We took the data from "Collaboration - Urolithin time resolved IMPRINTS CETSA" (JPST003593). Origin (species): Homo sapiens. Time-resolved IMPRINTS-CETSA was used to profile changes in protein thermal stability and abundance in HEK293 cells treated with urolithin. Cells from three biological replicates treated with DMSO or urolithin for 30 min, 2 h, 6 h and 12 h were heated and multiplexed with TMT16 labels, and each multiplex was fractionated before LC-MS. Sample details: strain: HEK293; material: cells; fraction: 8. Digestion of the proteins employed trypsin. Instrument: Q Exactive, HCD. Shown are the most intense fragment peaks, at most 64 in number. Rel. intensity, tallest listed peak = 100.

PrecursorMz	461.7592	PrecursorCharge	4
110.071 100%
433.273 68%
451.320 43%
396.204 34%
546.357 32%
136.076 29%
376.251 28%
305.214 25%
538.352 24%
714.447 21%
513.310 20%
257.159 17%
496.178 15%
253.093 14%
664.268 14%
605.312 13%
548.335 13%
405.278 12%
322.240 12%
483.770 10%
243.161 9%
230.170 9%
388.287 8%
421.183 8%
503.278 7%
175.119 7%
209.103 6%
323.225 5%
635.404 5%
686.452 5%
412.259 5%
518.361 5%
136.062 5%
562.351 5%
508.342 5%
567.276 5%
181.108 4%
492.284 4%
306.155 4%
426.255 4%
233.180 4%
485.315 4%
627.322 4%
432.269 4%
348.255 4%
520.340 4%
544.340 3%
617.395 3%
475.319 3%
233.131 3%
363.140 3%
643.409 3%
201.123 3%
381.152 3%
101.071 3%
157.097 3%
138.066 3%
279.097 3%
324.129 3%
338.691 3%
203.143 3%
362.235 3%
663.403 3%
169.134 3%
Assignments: 451.320 is y1+; 538.352 is y2+; 635.404 is y3+; 433.273 is b1+; 546.357 is b2+; 643.409 is b3+; 714.447 is b4+; 426.255 is b5++; 483.770 is b6++; 605.312 is b8++; 520.340 is y2-H2O+; 617.395 is y3-H2O+; 405.278 is a1+; 518.361 is a2+; 686.452 is a4+; 181.108 is int. AH-CO; 209.103 is int. AH; 253.093 is int. HD; 306.155 is int. PAH; 324.129 is int. AHD; 381.152 is int. HDQ; 421.183 is int. PAHD; 496.178 is int. HDQD; 664.268 is int. PAHDQD; 101.071 is imm Q; 110.071 is imm H; 305.214 is tag ion
Rank 1: [TMTpro]-QLPAHDQDPSK[TMTpro], probability 99%
Error: -0.4 ppm
Explained intensity: 61%
Bond coverage: 9 of 10
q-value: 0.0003
Protein's organism: Homo sapiens
Stretches of unproven order: Q7-D8